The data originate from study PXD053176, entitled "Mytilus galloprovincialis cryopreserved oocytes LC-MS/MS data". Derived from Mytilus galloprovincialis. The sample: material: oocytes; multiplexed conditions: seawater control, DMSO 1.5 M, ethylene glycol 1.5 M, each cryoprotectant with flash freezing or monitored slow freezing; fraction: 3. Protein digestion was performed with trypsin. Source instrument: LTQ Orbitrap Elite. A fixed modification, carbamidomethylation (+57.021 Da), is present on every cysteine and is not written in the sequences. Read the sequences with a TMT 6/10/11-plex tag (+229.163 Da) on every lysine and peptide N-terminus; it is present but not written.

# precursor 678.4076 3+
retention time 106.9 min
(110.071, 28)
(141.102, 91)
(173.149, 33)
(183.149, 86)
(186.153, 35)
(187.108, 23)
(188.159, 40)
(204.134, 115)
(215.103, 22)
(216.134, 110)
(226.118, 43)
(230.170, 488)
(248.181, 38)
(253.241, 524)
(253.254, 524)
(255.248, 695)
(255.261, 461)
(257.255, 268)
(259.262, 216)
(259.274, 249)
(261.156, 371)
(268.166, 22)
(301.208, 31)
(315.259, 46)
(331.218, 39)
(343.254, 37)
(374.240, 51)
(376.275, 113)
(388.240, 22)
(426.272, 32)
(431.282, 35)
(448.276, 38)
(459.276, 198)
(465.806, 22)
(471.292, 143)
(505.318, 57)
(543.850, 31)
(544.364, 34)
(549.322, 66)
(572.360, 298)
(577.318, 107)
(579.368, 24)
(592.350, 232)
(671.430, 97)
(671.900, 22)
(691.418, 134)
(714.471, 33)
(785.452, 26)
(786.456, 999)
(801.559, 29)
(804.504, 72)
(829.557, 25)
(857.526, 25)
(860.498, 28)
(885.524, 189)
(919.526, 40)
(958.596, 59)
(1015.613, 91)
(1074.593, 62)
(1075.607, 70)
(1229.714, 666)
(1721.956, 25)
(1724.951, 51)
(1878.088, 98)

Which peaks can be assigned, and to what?
376.28 -> y1+, 505.32 -> y2+, 592.35 -> y3+, 691.42 -> y4+, 804.50 -> y5+, 919.53 -> y6+, 343.25 -> b1+, 829.56 -> b3+, 958.60 -> b4+, 1015.61 -> b5+, 1229.71 -> b7+, 671.90 -> b8++, 471.29 -> b4-NH3++, 315.26 -> a1+, 801.56 -> a3+, 230.17 -> intact tag

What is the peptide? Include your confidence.
1. IKEEGVDIVSEK (99%)

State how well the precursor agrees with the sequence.
Taking 678.4081 as the calculated m/z, the error equals -0.7 ppm.

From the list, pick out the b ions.
b1, b3, b4, b5, b7 and b8.

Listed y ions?
y1, y2, y3, y4, y5 and y6.